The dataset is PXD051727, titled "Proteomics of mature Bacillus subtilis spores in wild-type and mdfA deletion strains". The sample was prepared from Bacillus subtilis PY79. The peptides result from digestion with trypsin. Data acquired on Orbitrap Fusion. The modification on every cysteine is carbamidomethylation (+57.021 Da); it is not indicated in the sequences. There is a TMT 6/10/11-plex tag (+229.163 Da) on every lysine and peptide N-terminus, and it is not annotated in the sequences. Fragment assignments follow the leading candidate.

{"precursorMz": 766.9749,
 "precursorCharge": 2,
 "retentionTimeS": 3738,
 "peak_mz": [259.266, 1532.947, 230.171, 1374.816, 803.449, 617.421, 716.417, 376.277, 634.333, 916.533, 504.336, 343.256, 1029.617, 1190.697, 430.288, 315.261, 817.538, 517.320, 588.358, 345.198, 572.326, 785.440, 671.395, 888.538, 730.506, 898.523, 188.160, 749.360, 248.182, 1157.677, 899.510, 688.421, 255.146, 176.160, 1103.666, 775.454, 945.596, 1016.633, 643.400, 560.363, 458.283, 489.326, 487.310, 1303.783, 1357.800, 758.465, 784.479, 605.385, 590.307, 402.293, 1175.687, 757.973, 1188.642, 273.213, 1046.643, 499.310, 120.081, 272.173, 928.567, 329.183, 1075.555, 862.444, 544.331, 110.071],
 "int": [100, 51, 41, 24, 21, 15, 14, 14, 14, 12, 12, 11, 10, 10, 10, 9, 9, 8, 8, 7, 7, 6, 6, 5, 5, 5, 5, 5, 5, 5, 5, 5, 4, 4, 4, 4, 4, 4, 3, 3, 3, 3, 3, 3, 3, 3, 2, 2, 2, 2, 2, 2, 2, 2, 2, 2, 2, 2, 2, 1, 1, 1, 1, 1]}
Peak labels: 376.277: y1 +K, 504.336: y2 +Q, 617.421: y3 +L, 730.506: y4 +I, 817.538: y5 +S, 945.596: y6 +Q, 1016.633: y7 +A, 1103.666: y8 +S, 1190.697: y9 +S, 343.256: b1 +L, 430.288: b2 +S, 517.320: b3 +S, 588.358: b4 +A, 716.417: b5 +Q, 803.449: b6 +S, 916.533: b7 +I, 1029.617: b8 +L, 1157.677: b9 +Q, 487.310: y2-NH3, 928.567: y6-NH3, 499.310: b3-H2O, 785.440: b6-H2O, 898.523: b7-H2O, 899.510: b7-NH3, 315.261: a1, 402.293: a2, 489.326: a3, 560.363: a4, 688.421: a5, 775.454: a6, 888.538: a7, 757.973: precursor-H2O++, 758.465: precursor-NH3++, 1532.947: precursor, 329.183: int QSI, 230.171: tag ion
Call: LSSAQSILQK [confident, 99%]
Calculated mass: 1531.9339 Da; Share of listed intensity explained: 60%; Bonds covered: 9 of 9